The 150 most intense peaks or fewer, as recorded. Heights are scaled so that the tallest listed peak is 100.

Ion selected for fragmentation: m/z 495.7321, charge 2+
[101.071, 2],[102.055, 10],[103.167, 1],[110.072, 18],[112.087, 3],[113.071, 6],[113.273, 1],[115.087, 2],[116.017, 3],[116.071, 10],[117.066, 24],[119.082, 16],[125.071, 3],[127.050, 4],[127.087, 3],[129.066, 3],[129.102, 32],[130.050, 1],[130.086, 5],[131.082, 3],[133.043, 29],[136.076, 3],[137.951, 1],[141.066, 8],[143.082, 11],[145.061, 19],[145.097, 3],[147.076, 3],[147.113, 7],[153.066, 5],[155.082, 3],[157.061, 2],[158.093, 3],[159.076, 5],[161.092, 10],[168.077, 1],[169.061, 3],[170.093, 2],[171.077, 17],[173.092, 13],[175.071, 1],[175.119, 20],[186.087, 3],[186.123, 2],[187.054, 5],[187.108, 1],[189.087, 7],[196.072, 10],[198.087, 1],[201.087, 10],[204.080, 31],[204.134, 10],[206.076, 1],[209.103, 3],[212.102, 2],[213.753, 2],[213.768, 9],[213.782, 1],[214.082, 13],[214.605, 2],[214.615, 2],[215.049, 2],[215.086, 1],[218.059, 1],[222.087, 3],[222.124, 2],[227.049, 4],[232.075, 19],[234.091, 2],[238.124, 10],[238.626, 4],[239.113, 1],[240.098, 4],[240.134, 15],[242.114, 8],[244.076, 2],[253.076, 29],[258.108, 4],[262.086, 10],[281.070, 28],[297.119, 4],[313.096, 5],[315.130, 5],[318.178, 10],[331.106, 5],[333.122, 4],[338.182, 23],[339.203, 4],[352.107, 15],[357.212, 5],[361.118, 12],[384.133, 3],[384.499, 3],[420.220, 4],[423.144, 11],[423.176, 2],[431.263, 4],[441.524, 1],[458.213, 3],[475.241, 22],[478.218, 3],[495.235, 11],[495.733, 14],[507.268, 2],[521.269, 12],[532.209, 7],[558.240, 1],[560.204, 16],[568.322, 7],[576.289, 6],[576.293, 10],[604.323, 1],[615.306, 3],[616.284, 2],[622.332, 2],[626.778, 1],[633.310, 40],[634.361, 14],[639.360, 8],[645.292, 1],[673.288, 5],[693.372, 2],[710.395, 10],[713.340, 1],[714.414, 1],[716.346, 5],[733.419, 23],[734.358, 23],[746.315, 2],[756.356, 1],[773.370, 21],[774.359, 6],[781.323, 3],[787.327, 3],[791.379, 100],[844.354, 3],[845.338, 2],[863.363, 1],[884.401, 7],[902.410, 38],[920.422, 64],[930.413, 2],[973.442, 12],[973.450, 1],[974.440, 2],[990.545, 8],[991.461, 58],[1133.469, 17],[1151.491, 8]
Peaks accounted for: 147.11 y1 +K | 204.13 y2 +G | 318.18 y3 +N | 431.26 y4 +L | 568.32 y5 +H | 639.36 y6 +A | 710.40 y7 +A | 281.07 b2 +C[+39.9949]H | 352.11 b3 +A | 423.14 b4 +A | 560.20 b5 +H | 673.29 b6 +L | 787.33 b7 +N | 844.35 b8 +G | 129.10 y1-H2O | 130.09 y1-NH3 | 186.12 y2-H2O | 187.11 y2-NH3 | 622.33 y6-NH3 | 693.37 y7-NH3 | 116.02 a1 | 253.08 a2 | 532.21 a5 | 645.29 a6 | 495.73 precursor^2 | 110.07 immonium H
Plausible peptides:
  C[+39.9949]HAAHLNGK (75%)
Observed mass: 989.450 Da

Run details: The analysed material came from Xenopus laevis. Experimental condition: material: calvaria bone (frontoparietal); time: stage NF60 (metamorphic tadpole). Protease used: trypsin. Instrument | Q Exactive HF-X. Where isotope peaks gave a fragment's charge, it was converted to its singly charged m/z.